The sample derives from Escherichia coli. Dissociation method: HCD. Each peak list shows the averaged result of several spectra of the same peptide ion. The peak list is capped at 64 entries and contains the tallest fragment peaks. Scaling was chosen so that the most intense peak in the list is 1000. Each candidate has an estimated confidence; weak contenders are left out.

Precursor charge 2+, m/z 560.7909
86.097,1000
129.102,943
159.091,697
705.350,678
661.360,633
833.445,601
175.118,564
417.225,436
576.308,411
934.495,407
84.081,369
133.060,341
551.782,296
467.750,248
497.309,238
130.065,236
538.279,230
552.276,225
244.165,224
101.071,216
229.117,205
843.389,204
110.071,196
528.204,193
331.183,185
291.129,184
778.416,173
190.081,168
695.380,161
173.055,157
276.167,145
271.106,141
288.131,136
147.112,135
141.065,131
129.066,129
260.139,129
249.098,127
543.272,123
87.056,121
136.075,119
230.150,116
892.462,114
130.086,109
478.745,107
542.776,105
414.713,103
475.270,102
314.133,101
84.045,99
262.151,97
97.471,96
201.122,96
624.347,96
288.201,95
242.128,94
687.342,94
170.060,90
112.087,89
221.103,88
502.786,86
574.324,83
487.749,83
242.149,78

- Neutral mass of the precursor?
  By the relation M = (m/z − 1.00728) × 2, M is 1119.567 Da.

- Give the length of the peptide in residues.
  The peptide is 9 residues long.

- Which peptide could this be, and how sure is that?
  WTKETNVSR (secure, 99%)

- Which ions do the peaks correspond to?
  W immonium 159.091, y_6 705.350, y_7 833.445, y_1 175.118, y_7++ 417.225, y_5 576.308, y_8 934.495, K-NH3 immonium 84.081, precursor-H2O++ 551.782, y_8++ 467.750, precursor-NH3++ 552.276, b_2 288.131, a_2 260.139, N immonium 87.056, E-H2O immonium 84.045, y_2 262.151, y_6-H2O 687.342, R-NH3 immonium 112.087

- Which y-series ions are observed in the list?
  y1, y2, y5, y6, y7 and y8.

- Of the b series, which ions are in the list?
  b2.

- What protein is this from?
  PTS system mannose-specific EIIAB component (manX, P69797), residues 182 to 190.

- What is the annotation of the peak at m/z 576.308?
  The identity of the m/z 576.308 peak is y_5: the last 5 residues (TNVSR), charge 1+.